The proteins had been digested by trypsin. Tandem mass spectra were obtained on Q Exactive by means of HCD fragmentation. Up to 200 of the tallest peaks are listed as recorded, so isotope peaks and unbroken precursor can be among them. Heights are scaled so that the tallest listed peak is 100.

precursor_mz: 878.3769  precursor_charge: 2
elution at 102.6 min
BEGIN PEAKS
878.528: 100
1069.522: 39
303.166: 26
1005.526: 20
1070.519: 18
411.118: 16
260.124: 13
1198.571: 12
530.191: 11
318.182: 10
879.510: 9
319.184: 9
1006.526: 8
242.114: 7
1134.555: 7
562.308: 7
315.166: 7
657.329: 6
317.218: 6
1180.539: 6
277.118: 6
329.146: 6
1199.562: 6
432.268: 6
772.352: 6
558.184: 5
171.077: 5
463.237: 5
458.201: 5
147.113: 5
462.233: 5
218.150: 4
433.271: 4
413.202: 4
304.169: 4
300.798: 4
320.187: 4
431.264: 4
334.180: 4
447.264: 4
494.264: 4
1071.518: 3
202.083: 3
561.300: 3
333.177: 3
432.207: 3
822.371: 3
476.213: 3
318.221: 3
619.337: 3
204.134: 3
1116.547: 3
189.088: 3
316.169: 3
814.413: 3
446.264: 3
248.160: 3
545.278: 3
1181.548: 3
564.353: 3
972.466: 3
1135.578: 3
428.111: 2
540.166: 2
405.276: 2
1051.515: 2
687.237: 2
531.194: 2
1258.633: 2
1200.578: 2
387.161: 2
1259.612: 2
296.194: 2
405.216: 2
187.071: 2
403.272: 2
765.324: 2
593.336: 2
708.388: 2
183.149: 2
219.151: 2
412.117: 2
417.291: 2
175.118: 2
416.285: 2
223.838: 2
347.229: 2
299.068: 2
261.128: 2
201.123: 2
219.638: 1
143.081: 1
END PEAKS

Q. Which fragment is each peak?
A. y1 +K = 147.113, y2 +T = 248.160, y3 +V = 347.229, y4 +M(+15.99) = 494.264, y5 +Y = 657.329, y6 +D = 772.352, y8 +SL = 972.466, y9 +P = 1069.522, y10 +E = 1198.571, b2 +TS = 189.088, b3 +A = 260.124, b4 +C(+47.98) = 411.118, b5 +F = 558.184, y9-CH4SO = 1005.526, y9-H2O = 1051.515, b2-H2O = 171.077, b3-H2O = 242.114, a5 = 530.191, internal PSLD = 413.202, internal C(+47.98)FE = 428.111, b3 13C = 261.128, b4 13C = 412.117, a5 13C = 531.194, y9-CH4SO 13C = 1006.526, y9 13C = 1070.519, y9 13C2 = 1071.518

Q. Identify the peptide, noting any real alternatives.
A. TSAC(+47.98)FEPSLDYM(+15.99)VTK
Est. probability: 0.90

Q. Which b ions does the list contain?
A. b2, b3, b4 and b5.

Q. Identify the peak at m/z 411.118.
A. m/z 411.118 is b4: the first 4 residues (TSAC), charge 1+.